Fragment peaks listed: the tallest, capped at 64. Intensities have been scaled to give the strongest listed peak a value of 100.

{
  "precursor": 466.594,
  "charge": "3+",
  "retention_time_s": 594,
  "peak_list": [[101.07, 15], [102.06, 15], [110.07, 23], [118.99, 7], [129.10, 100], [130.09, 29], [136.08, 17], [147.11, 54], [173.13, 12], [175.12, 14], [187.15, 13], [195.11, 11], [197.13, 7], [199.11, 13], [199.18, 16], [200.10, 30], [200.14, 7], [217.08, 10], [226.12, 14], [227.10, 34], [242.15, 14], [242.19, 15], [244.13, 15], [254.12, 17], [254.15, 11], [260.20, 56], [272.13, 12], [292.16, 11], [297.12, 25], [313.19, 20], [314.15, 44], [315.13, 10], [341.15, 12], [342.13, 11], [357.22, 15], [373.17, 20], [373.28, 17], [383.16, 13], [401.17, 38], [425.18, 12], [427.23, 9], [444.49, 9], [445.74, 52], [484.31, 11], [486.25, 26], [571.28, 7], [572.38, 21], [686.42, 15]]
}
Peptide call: IKDEPENAQLLK
Match confidence: 99%
Calculated monoisotopic mass: 1396.7562 Da; Explained intensity: 54%; Cleavages seen: 9 of 11; Observed mass: 1396.760 Da
Annotation: y1-H2O = 129.10, y2 = 260.20, y1 = 147.11, int NAQ = 314.15, y1-NH3 = 130.09, b4 = 486.25, y5 = 572.38, int AQL = 313.19, int KDE = 373.17, y3 = 373.28, imm Q = 101.07, y6 = 686.42, imm E = 102.06, b3 = 357.22, b2 = 242.19, y3^2 = 187.15, int PEN = 341.15, y4-NH3 = 484.31, b5^2 = 292.16, int DEP = 342.13, int NAQL = 427.23

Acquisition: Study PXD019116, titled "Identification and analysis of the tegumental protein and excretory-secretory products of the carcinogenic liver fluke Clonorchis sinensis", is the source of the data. The study's record names Rattus norvegicus and Clonorchis sinensis. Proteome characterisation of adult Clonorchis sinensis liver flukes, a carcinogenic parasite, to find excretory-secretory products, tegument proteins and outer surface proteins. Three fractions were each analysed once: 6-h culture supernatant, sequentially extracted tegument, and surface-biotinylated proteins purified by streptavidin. The sample: time: adult stage. The enzyme used for digestion was trypsin. The mass spectrometer used for acquisition was LTQ Orbitrap Elite.